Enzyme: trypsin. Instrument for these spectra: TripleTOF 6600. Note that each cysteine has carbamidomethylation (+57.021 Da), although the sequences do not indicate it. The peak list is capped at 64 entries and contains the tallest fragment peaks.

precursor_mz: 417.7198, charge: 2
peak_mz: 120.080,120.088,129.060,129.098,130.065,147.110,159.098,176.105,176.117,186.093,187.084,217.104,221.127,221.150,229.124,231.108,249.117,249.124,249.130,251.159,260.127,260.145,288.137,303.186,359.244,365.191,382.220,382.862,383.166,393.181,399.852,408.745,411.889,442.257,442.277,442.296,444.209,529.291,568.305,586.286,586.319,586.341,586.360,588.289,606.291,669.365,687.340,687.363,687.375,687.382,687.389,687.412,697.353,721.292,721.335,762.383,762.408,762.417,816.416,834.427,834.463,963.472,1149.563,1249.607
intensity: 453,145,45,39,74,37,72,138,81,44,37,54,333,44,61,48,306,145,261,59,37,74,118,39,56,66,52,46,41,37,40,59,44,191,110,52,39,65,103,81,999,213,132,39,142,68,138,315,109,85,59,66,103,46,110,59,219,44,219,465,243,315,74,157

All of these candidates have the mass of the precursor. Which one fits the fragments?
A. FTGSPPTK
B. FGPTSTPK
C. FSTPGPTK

Option: A; peptide: FTGSPPTK. How many b and y ions match? 7 for A, 2 for B and 2 for C.

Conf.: 0.98
Fragment annotation: y1 147.110, y4 442.257, y5 529.291, y6 586.319, y7 687.363, b2 249.124, b4 393.181, y6-H2O 568.305, y7-H2O 669.365, b2-H2O 231.108, b3-H2O 288.137, a2 221.127, parent 834.427, imm. F 120.080